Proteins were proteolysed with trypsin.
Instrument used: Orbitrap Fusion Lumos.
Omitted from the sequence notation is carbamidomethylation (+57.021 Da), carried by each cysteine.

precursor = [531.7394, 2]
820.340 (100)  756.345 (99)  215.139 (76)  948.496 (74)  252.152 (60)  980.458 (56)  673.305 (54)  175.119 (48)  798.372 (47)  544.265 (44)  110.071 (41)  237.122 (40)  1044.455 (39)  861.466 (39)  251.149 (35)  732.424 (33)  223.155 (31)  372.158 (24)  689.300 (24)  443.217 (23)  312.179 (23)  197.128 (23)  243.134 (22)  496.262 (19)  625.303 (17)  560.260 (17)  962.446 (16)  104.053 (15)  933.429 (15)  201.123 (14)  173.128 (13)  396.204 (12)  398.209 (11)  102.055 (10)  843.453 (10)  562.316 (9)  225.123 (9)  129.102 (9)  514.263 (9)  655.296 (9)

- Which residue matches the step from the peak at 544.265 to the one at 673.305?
  Measured gap 129.040 versus residue mass 129.043: a match to glutamate (E).

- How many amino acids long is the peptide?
  8 residues.

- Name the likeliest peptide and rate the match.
  ELM(ox)ETMHR
Confidence: 0.99
Next best: none found

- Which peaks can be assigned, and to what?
  y1 at 175.12 | y2 at 312.18 | y3 at 443.22 | y4 at 544.27 | y5 at 673.31 | y6 at 820.34 | y7 at 933.43 | b2 at 243.13 | y5-18 at 655.30 | y6-64 at 756.35 | b2-18 at 225.12 | b3-18 at 372.16 | a1 at 102.06 | a2 at 215.14 | imm M at 104.05 | imm H at 110.07

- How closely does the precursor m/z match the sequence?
  Against the calculated m/z of 531.7390, the error is +0.8 ppm.

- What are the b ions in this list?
  b2.

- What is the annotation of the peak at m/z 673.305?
  m/z 673.305 is labelled y5, which refers to the last 5 residues (ETMHR), charge 1+.

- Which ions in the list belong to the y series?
  y1, y2, y3, y4, y5, y6 and y7.